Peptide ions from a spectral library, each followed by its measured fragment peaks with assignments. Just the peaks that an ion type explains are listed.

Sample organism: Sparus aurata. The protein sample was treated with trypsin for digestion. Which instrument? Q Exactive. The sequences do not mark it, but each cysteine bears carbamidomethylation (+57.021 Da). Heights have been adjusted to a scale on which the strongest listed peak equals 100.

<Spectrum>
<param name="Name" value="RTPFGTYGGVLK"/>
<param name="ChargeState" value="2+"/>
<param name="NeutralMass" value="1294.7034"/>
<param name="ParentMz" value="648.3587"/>
<mass_to_charge>120.080 129.102 130.086 136.075 147.112 242.185 258.155 260.196 440.717 469.228 639.351 639.847 660.344 880.426 937.448 1008.521 1036.516 1121.604 1149.600</mass_to_charge>
<intensity>28.97 84.14 52.41 40.24 100.00 9.64 9.39 58.73 11.94 11.93 10.75 18.31 12.42 12.28 57.43 59.54 62.20 26.78 24.95</intensity>
<annotation>"imm. F" "y(1)-H2O" "y(1)-NH3" "imm. Y" "y(1)" "y(2)-H2O" "b(2)" "y(2)" "b(8)++" "b(9)++" "p-H2O++" "p-NH3++" "b(6)" "b(8)" "b(9)" "a(10)" "b(10)" "a(11)" "b(11)"</annotation>
</Spectrum>
Probability correct: 0.99